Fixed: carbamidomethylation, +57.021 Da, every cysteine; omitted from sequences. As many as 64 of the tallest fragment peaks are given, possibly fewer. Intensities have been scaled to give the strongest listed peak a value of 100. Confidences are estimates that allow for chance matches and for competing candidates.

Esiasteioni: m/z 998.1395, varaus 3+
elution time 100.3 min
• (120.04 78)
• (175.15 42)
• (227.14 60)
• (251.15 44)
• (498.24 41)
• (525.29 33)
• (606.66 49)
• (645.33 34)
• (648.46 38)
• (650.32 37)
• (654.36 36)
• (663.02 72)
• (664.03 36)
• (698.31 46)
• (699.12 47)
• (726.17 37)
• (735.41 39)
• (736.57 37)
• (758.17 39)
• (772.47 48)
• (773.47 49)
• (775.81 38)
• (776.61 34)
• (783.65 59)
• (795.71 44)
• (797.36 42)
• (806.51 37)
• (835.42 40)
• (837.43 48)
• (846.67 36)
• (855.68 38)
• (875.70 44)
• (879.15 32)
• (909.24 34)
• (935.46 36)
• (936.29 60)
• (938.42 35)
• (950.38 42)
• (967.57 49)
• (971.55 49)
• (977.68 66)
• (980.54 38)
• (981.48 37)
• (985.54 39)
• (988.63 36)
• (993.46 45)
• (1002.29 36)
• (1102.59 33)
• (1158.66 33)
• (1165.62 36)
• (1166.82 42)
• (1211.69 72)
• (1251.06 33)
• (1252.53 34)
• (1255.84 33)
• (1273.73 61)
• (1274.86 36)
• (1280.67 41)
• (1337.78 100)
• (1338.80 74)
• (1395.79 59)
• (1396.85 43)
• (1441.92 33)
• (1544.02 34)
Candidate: HIPAACFTSPEIAFIGDTEEAAM(+15.99)ELGAK (confident, 99%)
Molecular formula: C131H202N32O44S2 | Calculated monoisotopic mass: 2991.3994 Da | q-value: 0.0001 | Protein: Pyruvate dehydrogenase complex subunit PDH-E3I (PDHE3I, S8GG49) | Neutral mass: 2991.397 Da | Order not fixed by the main ion series: H1-I2, P3-A5, T8-S9, P10-E11, T18-E19, A22-K28
Fragment annotation:
• (120.04 78) Imm-F
• (175.15 42) unknown
• (227.14 60) unknown
• (251.15 44) b2
• (498.24 41) unknown
• (525.29 33) unknown
• (606.66 49) b11++
• (645.33 34) unknown
• (648.46 38) unknown
• (650.32 37) b6
• (654.36 36) unknown
• (663.02 72) b12++
• (664.03 36) unknown
• (698.31 46) unknown
• (699.12 47) unknown
• (726.17 37) y14++
• (735.41 39) y7
• (736.57 37) unknown
• (758.17 39) unknown
• (772.47 48) unknown
• (773.47 49) unknown
• (775.81 38) unknown
• (776.61 34) unknown
• (783.65 59) unknown
• (795.71 44) unknown
• (797.36 42) b7
• (806.51 37) y8
• (835.42 40) unknown
• (837.43 48) unknown
• (846.67 36) unknown
• (855.68 38) unknown
• (875.70 44) unknown
• (879.15 32) unknown
• (909.24 34) unknown
• (935.46 36) y9
• (936.29 60) unknown
• (938.42 35) unknown
• (950.38 42) unknown
• (967.57 49) unknown
• (971.55 49) unknown
• (977.68 66) unknown
• (980.54 38) unknown
• (981.48 37) unknown
• (985.54 39) b9
• (988.63 36) unknown
• (993.46 45) unknown
• (1002.29 36) unknown
• (1102.59 33) unknown
• (1158.66 33) unknown
• (1165.62 36) y11
• (1166.82 42) unknown
• (1211.69 72) b11
• (1251.06 33) unknown
• (1252.53 34) y23++
• (1255.84 33) unknown
• (1273.73 61) unknown
• (1274.86 36) unknown
• (1280.67 41) y12
• (1337.78 100) y13
• (1338.80 74) y13 isotope
• (1395.79 59) b13
• (1396.85 43) b13 isotope
• (1441.92 33) unknown
• (1544.02 34) unknown

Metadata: Source organism: Toxoplasma gondii. Protein digestion was performed with trypsin. The mass spectrometer was Orbitrap Eclipse. MS2 resolution: low (0.5 m/z tolerance).